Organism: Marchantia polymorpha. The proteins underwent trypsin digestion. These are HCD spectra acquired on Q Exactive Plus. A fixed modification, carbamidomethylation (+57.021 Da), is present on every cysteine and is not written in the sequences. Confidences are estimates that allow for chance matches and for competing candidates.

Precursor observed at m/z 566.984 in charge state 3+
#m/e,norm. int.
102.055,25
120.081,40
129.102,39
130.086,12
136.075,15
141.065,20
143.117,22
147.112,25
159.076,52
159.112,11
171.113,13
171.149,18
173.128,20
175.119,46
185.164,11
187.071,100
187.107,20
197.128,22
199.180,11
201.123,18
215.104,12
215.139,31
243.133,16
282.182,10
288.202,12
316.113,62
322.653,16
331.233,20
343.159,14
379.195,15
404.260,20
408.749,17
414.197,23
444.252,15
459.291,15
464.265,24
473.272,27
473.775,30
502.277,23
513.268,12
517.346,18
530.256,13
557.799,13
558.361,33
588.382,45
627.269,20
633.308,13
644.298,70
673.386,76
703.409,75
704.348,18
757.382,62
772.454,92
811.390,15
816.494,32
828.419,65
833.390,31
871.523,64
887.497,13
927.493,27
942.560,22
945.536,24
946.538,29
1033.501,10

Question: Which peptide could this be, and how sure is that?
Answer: KATNDNLAVVDVQALK - 99%

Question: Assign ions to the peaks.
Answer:
129.102,y1-H2O
130.086,y1-NH3
147.112,y1
322.653,b6²⁺
331.233,y3
343.159,int. DNL
379.195,b7²⁺
414.197,int. DNLA
459.291,y4
530.256,b5
558.361,y5
627.269,b6-NH3
644.298,b6
673.386,y6
757.382,b7
772.454,y7
811.390,b8-NH3
828.419,b8
871.523,y8
927.493,b9
942.560,y9

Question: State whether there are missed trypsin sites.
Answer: It contains 1, located after K1.